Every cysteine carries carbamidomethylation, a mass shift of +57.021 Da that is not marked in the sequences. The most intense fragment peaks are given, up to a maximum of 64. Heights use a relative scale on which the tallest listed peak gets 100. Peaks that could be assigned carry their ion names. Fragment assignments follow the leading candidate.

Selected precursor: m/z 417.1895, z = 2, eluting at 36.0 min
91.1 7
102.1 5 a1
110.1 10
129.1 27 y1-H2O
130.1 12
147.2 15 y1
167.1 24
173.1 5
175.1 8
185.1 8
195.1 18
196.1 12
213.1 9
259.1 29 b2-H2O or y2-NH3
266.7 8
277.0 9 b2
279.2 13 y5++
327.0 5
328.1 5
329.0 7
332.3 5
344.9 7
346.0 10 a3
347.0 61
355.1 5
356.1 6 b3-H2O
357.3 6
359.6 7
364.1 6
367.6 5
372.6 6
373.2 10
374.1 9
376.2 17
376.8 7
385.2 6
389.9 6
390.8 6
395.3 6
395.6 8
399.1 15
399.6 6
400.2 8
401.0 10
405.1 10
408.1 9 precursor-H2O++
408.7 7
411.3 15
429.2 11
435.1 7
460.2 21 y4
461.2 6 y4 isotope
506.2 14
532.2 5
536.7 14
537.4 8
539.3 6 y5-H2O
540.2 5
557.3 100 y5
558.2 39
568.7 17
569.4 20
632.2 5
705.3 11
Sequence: EM[Oxidation]PPSEK, probable
PTMs: oxidation on M2; Elemental formula: C34H56N8O14S; Theoretical neutral mass: 832.3637 Da; Matched intensity: 32%; Backbone bonds with an ion: 3 of 6; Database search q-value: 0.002; Precursor neutral mass: 832.364 Da; Order not shown by the fragments: E1-M2, P4-E6

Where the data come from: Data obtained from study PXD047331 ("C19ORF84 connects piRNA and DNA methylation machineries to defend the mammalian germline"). The sample material stems from Mus musculus. The study examines how the piRNA pathway directs DNA methylation of young transposons in the male mouse germline, identifying C19ORF84 as a partner of SPOCD1 that links it to the de novo methylation machinery. Immunoprecipitation-mass spectrometry of tagged germline proteins was used to define interactors; this run is an HA-tagged DNMT3L pull-down. Proteins were cut into peptides with trypsin. Instrument: Orbitrap Fusion Lumos (fragmentation by HCD). Expect fragment mass errors of up to 0.5 m/z.